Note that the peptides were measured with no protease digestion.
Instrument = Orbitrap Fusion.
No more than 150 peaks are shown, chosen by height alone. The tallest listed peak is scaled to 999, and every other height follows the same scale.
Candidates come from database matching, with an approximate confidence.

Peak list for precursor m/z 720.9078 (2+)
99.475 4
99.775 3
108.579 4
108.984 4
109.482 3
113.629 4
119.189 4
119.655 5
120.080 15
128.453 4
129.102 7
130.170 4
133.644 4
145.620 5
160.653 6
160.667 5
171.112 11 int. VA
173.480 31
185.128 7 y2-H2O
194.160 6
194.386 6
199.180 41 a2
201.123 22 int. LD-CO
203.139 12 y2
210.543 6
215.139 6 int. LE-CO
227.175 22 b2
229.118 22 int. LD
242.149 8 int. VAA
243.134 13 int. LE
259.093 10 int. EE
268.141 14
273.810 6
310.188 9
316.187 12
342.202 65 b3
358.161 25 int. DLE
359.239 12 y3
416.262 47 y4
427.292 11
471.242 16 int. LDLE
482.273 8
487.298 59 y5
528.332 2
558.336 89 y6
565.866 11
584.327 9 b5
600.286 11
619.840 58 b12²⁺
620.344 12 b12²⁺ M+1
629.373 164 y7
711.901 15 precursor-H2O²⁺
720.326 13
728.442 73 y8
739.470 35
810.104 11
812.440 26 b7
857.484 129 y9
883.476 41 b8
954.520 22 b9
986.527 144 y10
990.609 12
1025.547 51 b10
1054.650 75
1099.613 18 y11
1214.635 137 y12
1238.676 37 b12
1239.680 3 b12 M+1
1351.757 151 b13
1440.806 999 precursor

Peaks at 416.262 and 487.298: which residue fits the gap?
Gap 71.036: alanine (A), residue mass 71.037.

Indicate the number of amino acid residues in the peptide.
14 residues.

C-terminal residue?
Alanine, A.

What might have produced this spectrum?
LLDLEEVAAAGRLA
Confidence: very high

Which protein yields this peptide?
Paired mesoderm homeobox protein 2 (PRRX2, Q99811), residues 43 to 56.

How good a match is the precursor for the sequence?
Against the calculated m/z of 720.9065, the error is +1.8 ppm.

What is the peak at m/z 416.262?
The ion at m/z 416.262 is y4, corresponding to the last 4 residues (GRLA), charge 1+.

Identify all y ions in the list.
y2, y3, y4, y5, y6, y7, y8, y9, y10, y11 and y12.